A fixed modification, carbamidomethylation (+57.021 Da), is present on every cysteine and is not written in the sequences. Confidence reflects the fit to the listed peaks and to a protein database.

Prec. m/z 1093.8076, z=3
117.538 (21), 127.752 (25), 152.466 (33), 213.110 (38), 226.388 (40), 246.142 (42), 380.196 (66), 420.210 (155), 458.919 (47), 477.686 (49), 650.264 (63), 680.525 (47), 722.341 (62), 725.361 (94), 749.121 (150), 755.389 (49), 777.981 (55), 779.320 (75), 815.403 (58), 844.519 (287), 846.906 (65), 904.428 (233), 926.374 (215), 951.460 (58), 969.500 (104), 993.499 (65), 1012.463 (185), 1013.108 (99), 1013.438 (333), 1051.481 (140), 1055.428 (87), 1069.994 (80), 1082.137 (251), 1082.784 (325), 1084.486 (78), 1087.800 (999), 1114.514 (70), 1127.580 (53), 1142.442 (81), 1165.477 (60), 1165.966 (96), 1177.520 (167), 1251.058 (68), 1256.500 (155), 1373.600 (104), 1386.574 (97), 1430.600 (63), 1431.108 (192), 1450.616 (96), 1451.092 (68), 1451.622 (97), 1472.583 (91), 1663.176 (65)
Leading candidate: ELHENVLDKELEENDSENSEFEDDGSEK [0.90]
PTMs: none
Formula: C134H203N35O61
Error: +4.6 ppm
Matched intensity: 51%
Protein: 17S U2 SnRNP complex component HTATSF1 (HTATSF1, O43719)
Observed mass: 3278.401 Da
Stretches of unproven order: E1-H3, E4-V6, L7-D8, K9-E12, E13-N14, S16-E17, G25-K28
What each peak is:
y4	420.210
y6	650.264
y7	779.320
y8	926.374
y9	1055.428
y10	1142.442
y11	1256.500
y13	1472.583
y20^2	1165.477
y25^2	1450.616
b3	380.196
b6	722.341
b12^2	725.361
b14^2	846.906
b15^2	904.428
b17^2	1012.463
b20^2	1177.520
b21^2	1251.058
b24^2	1430.600
prec-H2O^3	1087.800
b24^2 isotope	1431.108

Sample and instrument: Origin (species): Homo sapiens. Protease used: trypsin. MS2 fragmentation method: HCD.